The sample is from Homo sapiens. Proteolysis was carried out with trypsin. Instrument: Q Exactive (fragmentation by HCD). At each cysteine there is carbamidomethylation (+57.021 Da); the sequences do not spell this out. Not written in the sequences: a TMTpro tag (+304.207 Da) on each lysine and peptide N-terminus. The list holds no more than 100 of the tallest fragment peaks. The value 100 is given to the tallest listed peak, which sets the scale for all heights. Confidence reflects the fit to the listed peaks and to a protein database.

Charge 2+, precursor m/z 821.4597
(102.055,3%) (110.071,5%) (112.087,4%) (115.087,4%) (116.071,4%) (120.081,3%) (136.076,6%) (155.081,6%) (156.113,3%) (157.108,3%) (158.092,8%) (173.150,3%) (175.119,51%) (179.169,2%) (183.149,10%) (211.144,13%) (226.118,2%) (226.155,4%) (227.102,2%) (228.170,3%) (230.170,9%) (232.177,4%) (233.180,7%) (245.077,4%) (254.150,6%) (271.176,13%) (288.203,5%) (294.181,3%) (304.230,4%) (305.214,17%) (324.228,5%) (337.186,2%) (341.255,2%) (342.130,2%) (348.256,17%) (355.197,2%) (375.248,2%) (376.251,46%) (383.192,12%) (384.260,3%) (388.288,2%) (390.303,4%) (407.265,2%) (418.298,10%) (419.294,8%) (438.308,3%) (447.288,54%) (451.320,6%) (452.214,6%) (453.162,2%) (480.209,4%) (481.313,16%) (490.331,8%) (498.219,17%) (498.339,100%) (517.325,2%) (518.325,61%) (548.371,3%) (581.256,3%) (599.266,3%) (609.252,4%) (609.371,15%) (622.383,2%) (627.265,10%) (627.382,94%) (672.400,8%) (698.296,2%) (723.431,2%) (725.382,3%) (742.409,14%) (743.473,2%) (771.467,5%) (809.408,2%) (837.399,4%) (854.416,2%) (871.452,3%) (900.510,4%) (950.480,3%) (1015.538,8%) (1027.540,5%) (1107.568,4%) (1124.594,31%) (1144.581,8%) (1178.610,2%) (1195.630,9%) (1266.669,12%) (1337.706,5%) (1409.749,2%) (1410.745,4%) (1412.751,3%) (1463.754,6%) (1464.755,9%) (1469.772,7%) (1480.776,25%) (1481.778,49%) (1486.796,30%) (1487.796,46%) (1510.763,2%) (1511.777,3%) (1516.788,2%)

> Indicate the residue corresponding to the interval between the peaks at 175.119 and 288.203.
The two peaks differ by 113.084; this matches leucine or isoleucine (L/I), residue mass 113.084.

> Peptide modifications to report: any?
No, none.

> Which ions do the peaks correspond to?
- y1 +R, 175.119
- y2 +L, 288.203
- y4 +PL, 498.339
- y5 +E, 627.382
- y6 +D, 742.409
- y7 +E, 871.452
- y9 +GV, 1027.540
- y10 +P, 1124.594
- y11 +A, 1195.630
- y12 +A, 1266.669
- b1 +A, 376.251
- b2 +A, 447.288
- b3 +A, 518.325
- b5 +PG, 672.400
- b6 +V, 771.467
- b7 +E, 900.510
- b8 +D, 1015.538
- b9 +E, 1144.581
- y1-H2O, 157.108
- y1-NH3, 158.092
- y2-NH3, 271.176
- y3-NH3, 384.260
- y4-NH3, 481.313
- y5-H2O, 609.371
- y6-NH3, 725.382
- y10-NH3, 1107.568
- y11-NH3, 1178.610
- a1, 348.256
- a2, 419.294
- a3, 490.331
- a6, 743.473
- int(PG), 155.081
- int(PL-CO), 183.149
- int(PL), 211.144
- int(APG), 226.118
- int(EP), 227.102
- int(ED), 245.077
- int(PGV), 254.150
- int(PLL), 324.228
- int(DEP), 342.130
- int(PGVE), 383.192
- int(PGVED), 498.219
- int(PGVEDE), 627.265
- E immonium, 102.055
- R-NH3 immonium, 112.087
- whole tag, 305.214

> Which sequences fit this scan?
AAAPGVEDEPLLR - secure, 99%